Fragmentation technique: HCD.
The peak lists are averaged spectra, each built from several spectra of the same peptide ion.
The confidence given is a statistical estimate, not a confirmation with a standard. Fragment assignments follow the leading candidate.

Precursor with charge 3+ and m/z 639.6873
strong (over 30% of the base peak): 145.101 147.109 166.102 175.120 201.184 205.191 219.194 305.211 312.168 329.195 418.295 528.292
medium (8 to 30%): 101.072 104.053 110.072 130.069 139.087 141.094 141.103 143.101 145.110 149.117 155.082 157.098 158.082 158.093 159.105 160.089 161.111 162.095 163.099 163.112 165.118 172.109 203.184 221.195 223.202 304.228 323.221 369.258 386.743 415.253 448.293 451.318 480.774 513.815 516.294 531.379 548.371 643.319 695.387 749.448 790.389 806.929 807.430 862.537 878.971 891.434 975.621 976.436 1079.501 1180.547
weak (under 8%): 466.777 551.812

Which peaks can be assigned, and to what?
ion	m/z
y1 +R	175.120
y3 +PG	329.195
y5 +AQ	528.292
y6 +D	643.319
y7 +F	790.389
y8 +T	891.434
y10 +GM	1079.501
y11 +T	1180.547
b1²⁺ +[iTRAQ8plex]-K[iTRAQ8plex]	369.258
b3²⁺ +TG	448.293
b4²⁺ +M	513.815
b7²⁺ +TFD	695.387
y1-NH3	158.093
y3-NH3	312.168
immonium Q	101.072
immonium M	104.053
tag ion	305.211

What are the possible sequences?
[iTRAQ8plex]-K[iTRAQ8plex]TGMTFDAQPGR - 99%